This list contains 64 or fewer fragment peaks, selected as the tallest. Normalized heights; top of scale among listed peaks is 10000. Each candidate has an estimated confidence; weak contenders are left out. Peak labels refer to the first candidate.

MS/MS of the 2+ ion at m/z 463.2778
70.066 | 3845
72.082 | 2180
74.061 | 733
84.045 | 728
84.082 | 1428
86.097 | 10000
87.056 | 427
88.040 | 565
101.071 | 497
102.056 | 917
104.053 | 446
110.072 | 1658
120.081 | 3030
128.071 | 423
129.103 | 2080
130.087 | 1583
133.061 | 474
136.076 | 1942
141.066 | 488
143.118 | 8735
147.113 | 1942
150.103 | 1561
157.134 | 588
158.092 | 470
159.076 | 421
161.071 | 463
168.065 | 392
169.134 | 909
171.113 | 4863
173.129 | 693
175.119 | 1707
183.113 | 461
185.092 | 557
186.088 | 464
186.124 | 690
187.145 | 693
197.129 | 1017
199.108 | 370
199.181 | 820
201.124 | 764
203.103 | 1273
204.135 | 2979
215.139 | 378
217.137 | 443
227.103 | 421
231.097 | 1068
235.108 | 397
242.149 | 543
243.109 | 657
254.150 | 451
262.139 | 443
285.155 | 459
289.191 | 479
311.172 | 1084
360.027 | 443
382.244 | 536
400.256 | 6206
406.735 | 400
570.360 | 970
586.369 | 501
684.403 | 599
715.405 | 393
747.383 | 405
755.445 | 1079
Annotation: y1 = 147.113, y2 = 204.135, y4 = 400.256, y6 = 570.360, y7 = 684.403, y8 = 755.445, b2 = 171.113, b3 = 242.149, y1-H2O = 129.103, y1-NH3 = 130.087, y2-H2O = 186.124, y4-H2O = 382.244, a2 = 143.118, int AN-CO = 158.092, int PV-CO = 169.134, int AN = 186.088, int PV = 197.129, int ANG = 243.109, int PVG = 254.150, int NGL = 285.155, Imm-P = 70.066, Imm-V = 72.082, Imm-K-NH3 = 84.082, Imm-L/I = 86.097, Imm-N = 87.056
Potential peptides:
1. GLANGLPVGK | 0.99
Modified residues: none
Elemental formula: C41H72N12O12
Calculated mass: 924.5393 Da
Mass error: +1.9 ppm
Explained intensity: 65%
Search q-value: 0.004
Species: Caenorhabditis elegans
Neutral mass: 924.541 Da
Stretches of unproven order: G1-L2, G5-L6, P7-V8

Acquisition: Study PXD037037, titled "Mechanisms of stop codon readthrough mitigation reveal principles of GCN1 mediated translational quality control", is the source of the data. Species listed for the study: Caenorhabditis elegans and Homo sapiens. Cleaved with trypsin. The measurements used Q Exactive HF as the mass spectrometer and HCD for fragmentation.